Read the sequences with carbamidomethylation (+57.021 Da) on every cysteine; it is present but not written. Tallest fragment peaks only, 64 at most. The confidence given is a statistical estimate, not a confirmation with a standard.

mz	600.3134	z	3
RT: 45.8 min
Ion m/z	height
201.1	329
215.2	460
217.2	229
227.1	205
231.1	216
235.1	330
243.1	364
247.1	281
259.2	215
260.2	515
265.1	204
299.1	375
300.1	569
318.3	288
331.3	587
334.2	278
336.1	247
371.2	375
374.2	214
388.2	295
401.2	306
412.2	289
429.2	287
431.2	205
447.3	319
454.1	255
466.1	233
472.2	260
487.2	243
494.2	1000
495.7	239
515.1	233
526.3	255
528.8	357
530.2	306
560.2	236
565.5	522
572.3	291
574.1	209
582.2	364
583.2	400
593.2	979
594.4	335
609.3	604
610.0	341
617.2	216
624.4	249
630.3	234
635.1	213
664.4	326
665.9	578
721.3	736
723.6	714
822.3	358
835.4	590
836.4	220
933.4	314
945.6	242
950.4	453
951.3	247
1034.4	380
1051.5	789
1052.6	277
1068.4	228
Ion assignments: 260.2 y2 +IK; 331.3 y3 +A; 494.2 y4 +Y; 593.2 y5 +V; 664.4 y6 +A; 721.3 y7 +G; 835.4 y8 +N; 950.4 y9 +D; 1051.5 y10 +T; 526.3 y10^2; 583.2 y11^2 +L; 300.1 b3 +GLE; 371.2 b4 +A; 318.3 b6^2 +YT; 624.4 y12-18^2; 594.4 y5 iso1; 836.4 y8 iso1; 951.3 y9 iso1; 1052.6 y10 iso1
Best candidate: GLEAYTLTDNGAVYAIK (99%)
Modifications: none | Chemical formula: C81H127N19O27 | Calculated monoisotopic mass: 1797.9149 Da | Precursor mass error: +1.9 ppm | Explained intensity: 40% | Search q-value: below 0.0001 | Residues whose order the peaks leave open: G1-E3, Y5-T6, I16-K17

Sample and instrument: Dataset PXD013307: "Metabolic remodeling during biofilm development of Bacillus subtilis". This sample is of Bacillus subtilis subsp. subtilis NCIB 3610 = ATCC 6051 = DSM 10 origin. Sample conditions: strain: NCIB 3610; material: pellicle biofilm cells; time: 32 h. The enzyme used for digestion was trypsin. Peptide fragmentation: HCD. MS2 resolution: low (0.5 m/z tolerance).